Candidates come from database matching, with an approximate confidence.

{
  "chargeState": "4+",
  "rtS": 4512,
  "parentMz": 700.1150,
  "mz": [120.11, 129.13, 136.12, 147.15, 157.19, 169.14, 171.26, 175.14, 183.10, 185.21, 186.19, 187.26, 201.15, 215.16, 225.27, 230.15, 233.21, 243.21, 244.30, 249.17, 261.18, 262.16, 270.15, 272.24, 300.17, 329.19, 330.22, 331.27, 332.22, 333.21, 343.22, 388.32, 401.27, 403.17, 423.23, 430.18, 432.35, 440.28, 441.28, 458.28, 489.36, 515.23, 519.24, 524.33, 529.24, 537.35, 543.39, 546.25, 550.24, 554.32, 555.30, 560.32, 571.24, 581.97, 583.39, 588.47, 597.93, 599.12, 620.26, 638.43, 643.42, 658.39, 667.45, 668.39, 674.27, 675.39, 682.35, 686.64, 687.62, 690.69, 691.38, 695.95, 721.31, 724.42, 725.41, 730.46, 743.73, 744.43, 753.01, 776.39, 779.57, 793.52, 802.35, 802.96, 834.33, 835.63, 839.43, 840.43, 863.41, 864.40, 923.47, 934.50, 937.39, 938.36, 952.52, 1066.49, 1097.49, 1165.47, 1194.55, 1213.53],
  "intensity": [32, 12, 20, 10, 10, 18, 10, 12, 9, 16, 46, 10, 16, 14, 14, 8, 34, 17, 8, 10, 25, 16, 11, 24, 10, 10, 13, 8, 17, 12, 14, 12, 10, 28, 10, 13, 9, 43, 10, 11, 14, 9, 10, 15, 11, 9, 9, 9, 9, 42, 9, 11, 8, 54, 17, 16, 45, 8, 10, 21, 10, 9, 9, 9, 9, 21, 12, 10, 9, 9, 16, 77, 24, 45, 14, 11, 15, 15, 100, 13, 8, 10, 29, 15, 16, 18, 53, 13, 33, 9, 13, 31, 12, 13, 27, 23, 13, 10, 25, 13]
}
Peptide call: ALTTHTHTIADLDNVPYASTSVTGLAK (confident, 99%)
Modifications: none
Mass error: +0.5 ppm
Source protein: YomR (SPN3US_0168, G5DER1)
Taxon: Salmonella phage
Precursor neutral mass: 2796.431 Da
Matched peaks: 147.15 y1 +K; 388.32 y4 +GLA; 489.36 y5 +T; 588.47 y6 +V; 675.39 y7 +S; 776.39 y8 +T; 934.50 y10 +AS; 1097.49 y11 +Y; 1194.55 y12 +P; 597.93 y12 2+; 581.97 b11 2+; 753.01 b14 2+ +LDN; 802.35 b15 2+ +V; 658.39 y7-NH3; 432.35 b8 2+ or y9 2+; 524.33 b5 or b10 2+; 638.43 b12 2+ or y13-H2O 2+; 863.41 b8 or y9; 136.12 immonium Y

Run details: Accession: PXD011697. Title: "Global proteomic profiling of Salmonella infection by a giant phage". The analysed material came from Salmonella phage SPN3US. Conditions of this sample: material: cells; medium: M9CA medium with glucose. The sample was digested using trypsin. Spectra were acquired on Orbitrap Fusion Lumos. Fragment masses are of low resolution, good to about 0.5 m/z.